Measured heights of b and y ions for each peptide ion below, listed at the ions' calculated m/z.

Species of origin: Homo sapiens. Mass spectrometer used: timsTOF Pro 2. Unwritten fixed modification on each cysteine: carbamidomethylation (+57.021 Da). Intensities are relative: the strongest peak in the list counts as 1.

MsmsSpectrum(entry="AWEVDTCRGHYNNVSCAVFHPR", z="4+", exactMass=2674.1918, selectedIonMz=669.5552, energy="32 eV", mz=[258.124,272.172,363.706,387.166,409.231,486.235,487.237,536.771,556.299,593.793,601.262,606.764,655.367,702.309,726.405,732.346,800.875,802.339,851.873,886.435,973.467,987.452,1060.457,1072.536,1095.489,1133.991,1145.024,1186.579,1209.545,1212.521,1300.621,1375.585], I=[0.41,0.54,0.82,0.76,0.26,0.71,0.26,0.45,1.00,0.19,0.39,0.35,0.71,0.30,0.34,0.15,0.53,0.59,0.32,0.25,0.46,0.21,0.40,0.30,0.49,0.16,0.20,0.08,0.34,0.08,0.22,0.24], ann=["b2","y2","y6^2","b3","y3","b4","y8^2","y9^2","y4","y10^2","b5","b10^2","y5","b6","y6","y12^2","y13^2","b13^2","b14^2","y7","y8","y16^2","b18^2","y9","y18^2","b19^2","y19^2","y10","y20^2","b10","y11","b11"])

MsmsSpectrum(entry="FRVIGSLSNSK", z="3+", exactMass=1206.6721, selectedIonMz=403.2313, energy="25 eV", mz=[304.177,348.188,403.245,435.220,516.329,530.809,548.304,573.351,635.336,660.383,692.357], I=[1.00,0.27,0.54,0.93,0.31,0.38,0.26,0.62,0.26,0.27,0.55], ann=["b2","y3","b3","y4","b4","y10^2","y5","b5","y6","b6","y7"])

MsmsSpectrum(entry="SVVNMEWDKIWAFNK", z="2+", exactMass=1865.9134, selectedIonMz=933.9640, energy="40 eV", mz=[261.156,286.176,400.219,408.224,479.261,531.260,660.302,665.341,778.425,846.381,906.520,961.408,1021.547,1202.587,1207.626,1336.668,1459.704,1467.709,1581.752,1606.772], I=[0.42,0.41,0.21,0.53,1.00,0.10,0.39,0.36,0.11,0.70,0.51,0.23,0.61,0.20,0.19,0.65,0.47,0.39,0.12,0.34], ann=["y2","b3","b4","y3","y4","b5","b6","y5","y6","b7","y7","b8","y8","b10","y9","y10","b12","y11","y12","b13"])

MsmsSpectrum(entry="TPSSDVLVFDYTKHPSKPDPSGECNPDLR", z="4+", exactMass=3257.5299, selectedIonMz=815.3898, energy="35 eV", mz=[199.108,500.283,572.756,587.267,678.796,799.420,903.399,1047.452,1144.505,1230.566,1259.532,1386.177], I=[1.00,0.14,0.46,0.14,0.68,0.35,0.16,0.64,0.45,0.66,0.14,0.36], ann=["b2","y4","y10^2","b6","y12^2","b8","y7","y9","y10","y21^2","y11","y24^2"])

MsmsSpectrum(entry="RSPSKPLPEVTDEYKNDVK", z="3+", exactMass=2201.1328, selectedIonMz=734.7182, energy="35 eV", mz=[244.140,246.181,327.190,383.732,428.225,432.259,448.230,475.251,496.780,546.314,556.267,556.320,596.838,603.346,605.801,653.373,654.351,718.849,718.873,766.409,766.457,800.404,823.917,863.510,864.452,895.452,921.473,978.987,980.007,992.552,1010.479,1023.523,1028.521,1091.621,1111.527,1210.595,1339.638,1436.690,1436.738,1599.801], I=[0.54,0.59,0.74,0.79,0.27,0.29,0.67,0.31,0.60,0.47,0.60,0.61,0.89,0.24,0.94,0.11,0.93,1.00,0.27,0.13,0.90,0.30,0.47,0.41,0.66,0.26,0.29,0.29,0.27,0.46,0.49,0.70,0.26,0.34,0.47,0.13,0.11,0.12,0.31,0.42], ann=["b2","y2","b6^2","b7^2","b4","b8^2","y7^2","y4","b9^2","b10^2","y9^2","b5","b11^2","y5","y10^2","b6","b12^2","y12^2","b13^2","y6","b7","b14^2","y14^2","b8","b15^2","y7","b16^2","b17^2","y17^2","b9","y8","y18^2","b18^2","b10","y9","y10","y11","y12","b13","b14"])

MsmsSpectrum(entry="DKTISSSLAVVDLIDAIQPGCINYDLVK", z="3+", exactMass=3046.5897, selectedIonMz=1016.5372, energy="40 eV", mz=[244.129,345.177,359.265,452.243,458.261,474.292,501.777,512.760,541.271,545.293,551.311,589.797,608.825,632.325,637.356,653.827,665.367,710.369,719.357,721.909,745.887,751.398,779.422,814.941,832.441,864.483,871.483,903.478,935.512,1002.547,1024.513,1081.535,1101.615,1149.106,1178.587,1216.642,1287.660,1306.646,1329.726,1345.173,1401.715,1402.741,1419.730,1442.810,1451.249,1490.767,1557.837,1605.794,1628.874], I=[0.06,0.06,0.15,0.03,0.06,0.16,0.12,0.07,0.12,0.15,0.32,1.00,0.09,0.14,0.20,0.21,0.17,0.07,0.02,0.16,0.08,0.14,0.06,0.23,0.11,0.08,0.11,0.07,0.12,0.18,0.15,0.23,0.12,0.03,0.74,0.05,0.06,0.30,0.15,0.02,0.20,0.03,0.05,0.09,0.03,0.05,0.02,0.06,0.08], ann=["b2","b3","y3","b9^2","b4","y4","b10^2","y8^2","y9^2","b5","b11^2","y10^2","b12^2","b6","y5","y11^2","b13^2","y12^2","b7","b14^2","y13^2","y6","b15^2","b16^2","b8","y7","b17^2","b9","b18^2","b10","y8","y9","b11","b22^2","y10","b12","b24^2","y11","b13","b25^2","b26^2","y26^2","y12","b14","b27^2","y13","b15","y14","b16"])

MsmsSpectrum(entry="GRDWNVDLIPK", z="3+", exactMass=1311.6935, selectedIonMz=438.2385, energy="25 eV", mz=[244.166,329.157,357.250,364.677,470.334,515.236,585.361,629.279,843.374], I=[0.70,0.09,0.11,0.48,0.28,0.77,0.23,1.00,0.43], ann=["y2","b3","y3","b6^2","y4","b4","y5","b5","b7"])